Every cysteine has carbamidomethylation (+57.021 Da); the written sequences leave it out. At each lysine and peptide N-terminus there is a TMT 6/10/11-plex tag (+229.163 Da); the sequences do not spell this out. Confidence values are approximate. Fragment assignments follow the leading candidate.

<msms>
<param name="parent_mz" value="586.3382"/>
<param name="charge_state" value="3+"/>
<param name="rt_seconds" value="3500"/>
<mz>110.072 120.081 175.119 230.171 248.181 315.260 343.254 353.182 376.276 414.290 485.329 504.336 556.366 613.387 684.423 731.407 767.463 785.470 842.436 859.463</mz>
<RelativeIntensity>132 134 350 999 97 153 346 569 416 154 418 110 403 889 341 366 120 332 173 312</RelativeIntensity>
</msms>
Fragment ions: 175.12 y1 | 731.41 y6 | 859.46 y7 | 343.25 b1 | 414.29 b2 | 485.33 b3 | 556.37 b4 | 613.39 b5 | 684.42 b6 | 785.47 b7 | 842.44 y7-NH3 | 767.46 b7-H2O | 315.26 a1 | 230.17 tag ion
Proposed peptide: LAAAGATIQELNTVR, 0.99
Theoretical neutral mass: 1756.0046 Da
Precursor error: -6.7 ppm

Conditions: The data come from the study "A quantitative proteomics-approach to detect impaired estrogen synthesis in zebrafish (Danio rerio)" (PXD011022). Species: Danio rerio. Recorded for this sample: material: liver; time: 21 days exposure. The protein sample was treated with trypsin for digestion. Instrument used: Q Exactive.